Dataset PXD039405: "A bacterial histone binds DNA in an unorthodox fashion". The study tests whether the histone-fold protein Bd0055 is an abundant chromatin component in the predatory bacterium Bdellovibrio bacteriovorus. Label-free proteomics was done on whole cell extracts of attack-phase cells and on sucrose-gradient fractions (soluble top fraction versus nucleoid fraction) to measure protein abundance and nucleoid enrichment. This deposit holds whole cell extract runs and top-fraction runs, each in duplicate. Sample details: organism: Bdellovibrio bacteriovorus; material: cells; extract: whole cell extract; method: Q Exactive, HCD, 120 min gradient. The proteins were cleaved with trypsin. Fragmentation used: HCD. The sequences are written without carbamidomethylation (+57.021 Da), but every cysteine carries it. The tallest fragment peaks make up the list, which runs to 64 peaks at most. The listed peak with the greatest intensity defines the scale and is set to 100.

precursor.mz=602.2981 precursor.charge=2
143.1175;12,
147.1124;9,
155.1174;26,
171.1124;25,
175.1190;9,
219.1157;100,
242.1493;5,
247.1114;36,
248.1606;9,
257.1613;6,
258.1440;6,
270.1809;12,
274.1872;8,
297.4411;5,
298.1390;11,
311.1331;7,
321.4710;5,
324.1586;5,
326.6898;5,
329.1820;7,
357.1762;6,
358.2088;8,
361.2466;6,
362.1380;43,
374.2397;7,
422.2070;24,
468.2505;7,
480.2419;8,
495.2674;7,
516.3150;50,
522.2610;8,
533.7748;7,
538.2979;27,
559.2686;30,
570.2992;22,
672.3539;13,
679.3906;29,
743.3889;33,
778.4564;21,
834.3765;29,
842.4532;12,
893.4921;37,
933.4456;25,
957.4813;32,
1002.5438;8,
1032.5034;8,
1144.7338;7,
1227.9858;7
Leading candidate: M[+15.9949]VDVALHM[+15.9949]QK
ID confidence: very high, 99%
Other possibilities: n/a
Mods: oxidation on M1 and oxidation on M8; Elemental formula: C50H86N14O16S2; Monoisotopic mass: 1202.5788 Da; Explained intensity: 58%; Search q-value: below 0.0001; From protein: Glyceraldehyde-3-phosphate dehydrogenase (B9G79_13380, A0A1Z3NAJ6); Protein positions: 323-332; Observed mass: 1202.582 Da
Peak annotations:
- internal VA-CO, 143.12
- y1, 147.11
- internal VA, 171.11
- a2, 219.12
- b2, 247.11
- y2-H2O, 257.16
- y2-NH3, 258.14
- b3-CH4SO, 298.14
- y3-CH4SO, 358.21
- b3, 362.14
- y3, 422.21
- y4-CH4SO, 495.27
- y4, 559.27
- precursor-CH4SO(2+), 570.30
- y5, 672.35
- y6-CH4SO, 679.39
- y6, 743.39
- y7-CH4SO, 778.46
- y7, 842.45
- y8, 957.48